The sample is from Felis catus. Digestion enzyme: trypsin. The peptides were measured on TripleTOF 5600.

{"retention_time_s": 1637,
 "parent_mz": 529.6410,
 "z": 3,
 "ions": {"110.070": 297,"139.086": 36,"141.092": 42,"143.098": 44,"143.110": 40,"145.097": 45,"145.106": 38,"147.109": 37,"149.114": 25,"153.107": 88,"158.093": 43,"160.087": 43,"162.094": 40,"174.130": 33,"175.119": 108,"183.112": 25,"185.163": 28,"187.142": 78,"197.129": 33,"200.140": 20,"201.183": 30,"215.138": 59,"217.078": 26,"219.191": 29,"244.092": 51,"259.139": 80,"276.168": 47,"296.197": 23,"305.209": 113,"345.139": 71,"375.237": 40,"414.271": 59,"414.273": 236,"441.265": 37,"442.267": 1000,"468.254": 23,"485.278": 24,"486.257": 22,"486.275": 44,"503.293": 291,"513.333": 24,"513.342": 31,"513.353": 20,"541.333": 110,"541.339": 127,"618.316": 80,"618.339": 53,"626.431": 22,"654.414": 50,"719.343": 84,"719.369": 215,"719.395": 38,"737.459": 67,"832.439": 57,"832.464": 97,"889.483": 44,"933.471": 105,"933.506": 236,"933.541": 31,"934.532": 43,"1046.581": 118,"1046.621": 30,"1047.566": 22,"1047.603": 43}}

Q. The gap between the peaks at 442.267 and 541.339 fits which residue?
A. The observed gap, 99.072, agrees with the residue mass of valine (V), 99.068.

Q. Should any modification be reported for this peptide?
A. Yes: an iTRAQ 8-plex tag on the N-terminus.

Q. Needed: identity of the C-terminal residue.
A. Arginine, R.

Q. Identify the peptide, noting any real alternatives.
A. (+304.21)-HVLTLTDQVTR - 99%

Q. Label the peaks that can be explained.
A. immonium H = 110.07 | y1-NH3 = 158.09 | y1 = 175.12 | int. LT-CO = 187.14 | int. LT-H2O = 197.13 | int. LT = 215.14 | int. DQ = 244.09 | y2-NH3 = 259.14 | y2 = 276.17 | int. TDQ = 345.14 | y3 = 375.24 | a1 = 414.27 | b1 = 442.27 | y4-H2O = 485.28 | y4-NH3 = 486.28 | y4 = 503.29 | a2 = 513.34 | b2 = 541.34 | y5 = 618.32 | a3 = 626.43 | b3 = 654.41 | y6 = 719.37 | b4-H2O = 737.46 | y7 = 832.46 | y8 = 933.51 | y9 = 1046.58

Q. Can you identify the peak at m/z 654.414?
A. The identity of the m/z 654.414 peak is b3: the first 3 residues (HVL), charge 1+.

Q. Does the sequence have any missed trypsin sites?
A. Zero.